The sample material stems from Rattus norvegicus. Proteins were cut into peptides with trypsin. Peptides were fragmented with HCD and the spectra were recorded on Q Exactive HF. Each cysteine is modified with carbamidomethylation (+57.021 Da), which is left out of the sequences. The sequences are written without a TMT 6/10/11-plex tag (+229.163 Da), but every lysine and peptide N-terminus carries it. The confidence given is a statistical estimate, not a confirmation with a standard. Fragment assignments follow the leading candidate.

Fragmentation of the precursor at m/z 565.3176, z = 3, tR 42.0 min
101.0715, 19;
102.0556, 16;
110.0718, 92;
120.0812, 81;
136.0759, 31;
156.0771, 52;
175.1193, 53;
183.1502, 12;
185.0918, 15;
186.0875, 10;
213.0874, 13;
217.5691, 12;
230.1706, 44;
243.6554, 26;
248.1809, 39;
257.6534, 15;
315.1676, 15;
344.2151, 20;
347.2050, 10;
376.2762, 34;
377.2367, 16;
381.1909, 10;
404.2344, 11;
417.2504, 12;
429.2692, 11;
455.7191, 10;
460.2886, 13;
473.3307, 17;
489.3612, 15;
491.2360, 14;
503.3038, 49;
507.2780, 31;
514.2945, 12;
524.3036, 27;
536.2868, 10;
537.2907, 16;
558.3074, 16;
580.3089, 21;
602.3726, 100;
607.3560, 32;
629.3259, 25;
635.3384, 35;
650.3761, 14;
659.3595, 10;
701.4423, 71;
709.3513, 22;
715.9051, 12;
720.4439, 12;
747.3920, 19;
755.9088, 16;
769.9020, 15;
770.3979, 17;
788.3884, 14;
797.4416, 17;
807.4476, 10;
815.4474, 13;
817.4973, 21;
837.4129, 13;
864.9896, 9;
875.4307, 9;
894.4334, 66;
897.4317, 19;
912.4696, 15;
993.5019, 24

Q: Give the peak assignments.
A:
y1 175.1193
y3 417.2504
y4 580.3089
y5 709.3513
y6 837.4129
y7 894.4334
y8 993.5019
b2 404.2344
b3 503.3038
b4 602.3726
b5 701.4423
imm(Q) 101.0715
imm(E) 102.0556
imm(Y) 136.0759
whole tag 230.1706

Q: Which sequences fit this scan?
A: SSVVVVGQEYLER
Conf.: almost certain

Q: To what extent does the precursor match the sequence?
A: By calculation the m/z is 565.3156, which means an error of +3.6 ppm.

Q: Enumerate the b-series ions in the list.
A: b2, b3, b4 and b5.

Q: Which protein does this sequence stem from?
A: Acyl-CoA synthetase family member 3 (Acsf3, D3ZUX7), residues 226 to 238.

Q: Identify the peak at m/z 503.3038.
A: The peak at m/z 503.3038 belongs to b3, i.e. the first 3 residues (SSV), charge 1+.